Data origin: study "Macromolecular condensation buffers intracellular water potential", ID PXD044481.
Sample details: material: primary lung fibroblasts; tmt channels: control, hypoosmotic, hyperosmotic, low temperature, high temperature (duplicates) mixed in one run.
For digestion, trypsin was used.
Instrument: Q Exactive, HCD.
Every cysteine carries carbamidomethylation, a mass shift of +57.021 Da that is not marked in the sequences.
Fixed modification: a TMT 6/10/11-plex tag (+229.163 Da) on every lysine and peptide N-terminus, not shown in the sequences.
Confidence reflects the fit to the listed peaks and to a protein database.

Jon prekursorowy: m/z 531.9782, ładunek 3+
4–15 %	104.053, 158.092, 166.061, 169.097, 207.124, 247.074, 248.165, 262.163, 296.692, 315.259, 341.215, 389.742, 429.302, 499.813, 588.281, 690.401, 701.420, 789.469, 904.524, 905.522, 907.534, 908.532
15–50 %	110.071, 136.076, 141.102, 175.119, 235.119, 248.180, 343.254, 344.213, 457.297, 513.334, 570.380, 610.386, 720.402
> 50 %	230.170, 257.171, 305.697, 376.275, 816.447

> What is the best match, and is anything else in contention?
NLLMDPAPHK [99%]

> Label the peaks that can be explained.
- y1, 376.275
- y2, 513.334
- y2++, 257.171
- y3, 610.386
- y3++, 305.697
- y4++, 341.215
- y5++, 389.742
- b1, 344.213
- b2, 457.297
- b3, 570.380
- b4, 701.420
- b5, 816.447
- a2, 429.302
- internal-PA-CO, 141.102
- internal-PA, 169.097
- internal-PH-CO, 207.124
- internal-PH, 235.119
- internal-MD, 247.074
- imm(M), 104.053
- imm(H), 110.071
- cleaved tag, 230.170

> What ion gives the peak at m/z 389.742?
Ion y5++ is the peak at m/z 389.742: the last 5 residues (PAPHK), charge 2+.

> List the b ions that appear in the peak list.
b1, b2, b3, b4 and b5.

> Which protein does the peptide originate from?
Microtubule-associated protein 1S (Map1s, Q8C052), residues 107 to 116.

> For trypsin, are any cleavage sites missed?
No site was missed.